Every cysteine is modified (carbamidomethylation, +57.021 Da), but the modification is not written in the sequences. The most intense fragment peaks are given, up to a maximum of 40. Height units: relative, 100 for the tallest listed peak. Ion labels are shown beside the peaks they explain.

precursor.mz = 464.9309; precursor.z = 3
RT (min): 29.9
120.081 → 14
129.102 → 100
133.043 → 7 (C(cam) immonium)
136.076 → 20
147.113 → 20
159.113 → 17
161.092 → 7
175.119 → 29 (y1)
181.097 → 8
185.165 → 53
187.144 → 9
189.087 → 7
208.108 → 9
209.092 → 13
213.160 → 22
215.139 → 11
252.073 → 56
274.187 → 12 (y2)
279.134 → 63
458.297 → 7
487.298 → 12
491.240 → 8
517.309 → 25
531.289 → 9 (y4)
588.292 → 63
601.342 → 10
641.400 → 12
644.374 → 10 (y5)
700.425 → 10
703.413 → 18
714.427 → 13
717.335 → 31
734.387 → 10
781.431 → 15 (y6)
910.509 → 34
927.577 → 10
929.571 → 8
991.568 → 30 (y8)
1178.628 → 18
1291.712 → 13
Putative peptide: ICKPLHIQEVR
Posterior probability: 90%
Elemental formula: C61H105N19O16S; Precursor mass error: +0.1 ppm; Bonds covered: 6 of 10; Neutral mass: 1391.771 Da

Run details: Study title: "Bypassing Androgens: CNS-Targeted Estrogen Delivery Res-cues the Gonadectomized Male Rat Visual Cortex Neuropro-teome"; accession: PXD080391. The sample was obtained from Rattus norvegicus. Recorded for this sample: strain: Brown Norway; material: visual cortex; treatment: orchiectomy. The digesting enzyme was trypsin. Spectrometer: Orbitrap Exploris 480.